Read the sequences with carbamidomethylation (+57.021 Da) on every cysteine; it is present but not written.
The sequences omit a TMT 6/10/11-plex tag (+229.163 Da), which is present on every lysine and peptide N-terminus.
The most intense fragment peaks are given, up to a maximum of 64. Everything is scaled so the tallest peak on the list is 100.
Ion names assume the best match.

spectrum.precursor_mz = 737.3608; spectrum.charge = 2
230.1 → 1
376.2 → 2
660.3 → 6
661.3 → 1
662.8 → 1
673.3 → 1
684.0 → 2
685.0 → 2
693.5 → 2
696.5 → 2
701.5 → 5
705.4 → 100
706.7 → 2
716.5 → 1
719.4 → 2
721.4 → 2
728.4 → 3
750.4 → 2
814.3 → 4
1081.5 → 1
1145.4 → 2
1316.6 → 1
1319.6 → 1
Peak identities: 376.2 (y1), 814.3 (y4), 660.3 (b4), 728.4 (parent-H2O²⁺), 661.3 (b4+i)
Possible peptides: {"VSEDM[+15.9949]CMK": "50%", "VSEDMCM[+15.9949]K": "40%"}

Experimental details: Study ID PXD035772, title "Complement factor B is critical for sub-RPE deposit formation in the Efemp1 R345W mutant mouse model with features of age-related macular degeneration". Taxonomy: Mus musculus. The peptides come from proteins digested with trypsin. Note that the data were acquired on Orbitrap Fusion Lumos with CID fragmentation. Expect fragment mass errors of up to 0.5 m/z.